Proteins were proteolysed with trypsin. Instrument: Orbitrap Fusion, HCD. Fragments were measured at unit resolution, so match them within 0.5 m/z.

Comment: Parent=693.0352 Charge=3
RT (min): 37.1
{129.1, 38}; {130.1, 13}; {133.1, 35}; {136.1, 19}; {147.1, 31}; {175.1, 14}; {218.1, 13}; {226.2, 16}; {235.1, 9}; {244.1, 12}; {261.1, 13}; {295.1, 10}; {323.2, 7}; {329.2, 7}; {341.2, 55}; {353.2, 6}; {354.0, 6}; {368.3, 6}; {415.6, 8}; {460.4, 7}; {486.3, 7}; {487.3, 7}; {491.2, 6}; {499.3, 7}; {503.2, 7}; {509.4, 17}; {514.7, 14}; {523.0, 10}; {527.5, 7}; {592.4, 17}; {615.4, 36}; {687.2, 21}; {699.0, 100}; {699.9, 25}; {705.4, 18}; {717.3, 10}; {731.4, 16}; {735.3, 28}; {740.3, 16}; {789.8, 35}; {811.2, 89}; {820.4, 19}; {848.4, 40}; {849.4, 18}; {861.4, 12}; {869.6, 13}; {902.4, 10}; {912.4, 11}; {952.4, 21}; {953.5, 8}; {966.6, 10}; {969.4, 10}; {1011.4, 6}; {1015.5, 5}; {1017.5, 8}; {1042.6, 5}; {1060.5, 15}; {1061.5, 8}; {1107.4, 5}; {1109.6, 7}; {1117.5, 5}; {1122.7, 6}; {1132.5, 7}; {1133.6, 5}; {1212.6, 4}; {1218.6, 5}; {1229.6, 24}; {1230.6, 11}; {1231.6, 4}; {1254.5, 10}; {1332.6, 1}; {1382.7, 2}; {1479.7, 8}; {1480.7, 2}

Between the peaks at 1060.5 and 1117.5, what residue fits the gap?
Observed 57.0, residue mass 57.0, matched to glycine (G).

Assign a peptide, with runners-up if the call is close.
GGRYTVTLPDGTKVEELNK (prob. 0.99)

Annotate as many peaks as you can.
ion	m/z
y(1)	147.1
y(2)	261.1
y(4)	503.2
y(6)	731.4
y(9)	1017.5
y(9)++	509.4
y(10)	1132.5
y(11)	1229.6
y(11)++	615.4
b(7)	735.3
b(7)++	368.3
b(8)	848.4
b(10)	1060.5
b(11)	1117.5
b(12)	1218.6
y(1)-H2O	129.1
y(2)-NH3	244.1
y(11)-NH3	1212.6
b(7)-H2O	717.3
a(8)	820.4
precursor-H2O+++	687.2
b(8) isotope	849.4
b(10) isotope	1061.5
y(10) isotope	1133.6
y(11) isotope	1230.6

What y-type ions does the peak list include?
y1, y2, y4, y6, y9, y10 and y11.

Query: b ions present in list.
b7, b8, b10, b11 and b12.

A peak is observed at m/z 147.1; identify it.
Peak m/z 147.1 -> y(1): the last residue (K), charge 1+.